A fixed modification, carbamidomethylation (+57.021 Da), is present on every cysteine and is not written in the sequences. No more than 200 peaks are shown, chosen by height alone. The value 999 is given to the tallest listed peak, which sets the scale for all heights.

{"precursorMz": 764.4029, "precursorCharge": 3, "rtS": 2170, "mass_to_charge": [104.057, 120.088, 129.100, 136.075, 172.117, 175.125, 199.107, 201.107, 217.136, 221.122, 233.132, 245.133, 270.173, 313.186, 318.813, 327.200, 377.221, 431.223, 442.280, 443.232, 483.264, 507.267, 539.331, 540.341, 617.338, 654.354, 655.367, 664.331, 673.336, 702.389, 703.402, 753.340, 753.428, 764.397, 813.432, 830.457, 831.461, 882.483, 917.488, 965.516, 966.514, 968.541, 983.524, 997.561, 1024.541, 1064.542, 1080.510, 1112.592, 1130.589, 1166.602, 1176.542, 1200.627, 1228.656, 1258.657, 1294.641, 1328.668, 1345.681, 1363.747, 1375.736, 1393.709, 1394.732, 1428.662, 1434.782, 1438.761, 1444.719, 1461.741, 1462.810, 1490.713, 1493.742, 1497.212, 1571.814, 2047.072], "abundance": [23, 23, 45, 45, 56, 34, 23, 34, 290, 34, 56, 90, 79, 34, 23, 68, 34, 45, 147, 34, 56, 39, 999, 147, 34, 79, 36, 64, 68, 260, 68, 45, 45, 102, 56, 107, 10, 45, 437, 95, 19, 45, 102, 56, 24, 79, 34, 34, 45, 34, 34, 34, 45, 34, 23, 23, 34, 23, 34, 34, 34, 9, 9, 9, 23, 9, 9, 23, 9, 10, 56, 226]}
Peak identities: y4 at 442.280, y5 +P at 539.331, y5 2+ at 270.173, y6 +Y at 702.389, y7 +Q at 830.457, y8 +S at 917.488, y9 +F at 1064.542, y11 +ET at 1294.641, y12 +V at 1393.709, y18 at 2047.072, b2 +MI at 245.133, b4 +PT at 443.232, b9 at 997.561, b13 at 1461.741, y7-NH3 at 813.432, b13-NH3 at 1444.719, b14-H2O at 1571.814, a2 at 217.136, PT internal at 199.107, immonium Y at 136.075, y7 M+1 at 831.461
Call: MIPTKPMVVETFSQYPPLGR (confidence 0.99)
Explained intensity: 59%
Cleavages seen: 10 of 19
Organism: Actinidia chinensis
Neutral mass: 2290.187 Da
Residues the ladder does not order: M1-I2, P3-T4, K5-V8, E10-T11, P17-R20

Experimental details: Taxonomy: Actinidia chinensis. Sample details: material: extracellular vesicles from pollen; treatment: germinated pollen; medium: germination medium (10% sucrose, boric acid, calcium nitrate). The proteins were cleaved with trypsin. Instrument: TripleTOF 6600.